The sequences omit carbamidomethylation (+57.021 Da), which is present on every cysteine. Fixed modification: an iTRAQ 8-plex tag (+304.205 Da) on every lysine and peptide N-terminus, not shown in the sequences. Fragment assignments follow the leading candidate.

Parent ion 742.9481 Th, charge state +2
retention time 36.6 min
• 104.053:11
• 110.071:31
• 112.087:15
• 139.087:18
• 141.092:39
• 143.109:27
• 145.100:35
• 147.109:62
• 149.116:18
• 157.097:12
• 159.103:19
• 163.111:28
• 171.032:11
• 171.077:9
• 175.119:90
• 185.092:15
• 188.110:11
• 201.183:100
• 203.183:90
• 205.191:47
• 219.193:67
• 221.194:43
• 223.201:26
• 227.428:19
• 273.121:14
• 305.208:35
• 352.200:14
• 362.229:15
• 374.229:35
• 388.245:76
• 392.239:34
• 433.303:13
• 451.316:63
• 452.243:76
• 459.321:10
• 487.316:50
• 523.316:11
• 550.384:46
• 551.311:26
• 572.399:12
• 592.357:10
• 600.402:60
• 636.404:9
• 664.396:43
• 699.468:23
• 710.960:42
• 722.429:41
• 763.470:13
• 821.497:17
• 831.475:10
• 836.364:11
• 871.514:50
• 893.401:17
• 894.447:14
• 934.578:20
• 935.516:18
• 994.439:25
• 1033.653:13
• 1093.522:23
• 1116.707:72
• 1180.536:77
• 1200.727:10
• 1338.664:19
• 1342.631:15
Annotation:
- 451.32: y1 +K
- 550.38: y2 +V
- 722.43: y4 +GD
- 821.50: y5 +V
- 934.58: y6 +L
- 1033.65: y7 +V
- 452.24: b1 +M(ox)
- 551.31: b2 +V
- 664.40: b3 +L
- 763.47: b4 +V
- 935.52: b6 +GD
- 433.30: y1-H2O
- 487.32: b2-CH4SO
- 600.40: b3-CH4SO
- 699.47: b4-CH4SO
- 871.51: b6-CH4SO
- 523.32: a2
- 636.40: a3
- 104.05: imm(M)
- 305.21: intact tag
Putative peptide: M(ox)VLVGDVK [99%]
Formula: C52[13C]14H117N15[15N]2O18S; Theoretical neutral mass: 1483.8894 Da; Intensity explained: 31%; Backbone bonds with an ion: 6 of 7; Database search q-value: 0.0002; Residues the ladder does not order: G5-D6

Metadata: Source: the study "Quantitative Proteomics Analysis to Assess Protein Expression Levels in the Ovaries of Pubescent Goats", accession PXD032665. Organism: Capra hircus. The sample: strain: Anhui white goat; material: ovary; itraq mix: prepubertal and pubertal ovaries. Digest: trypsin. Data acquired on Q Exactive HF.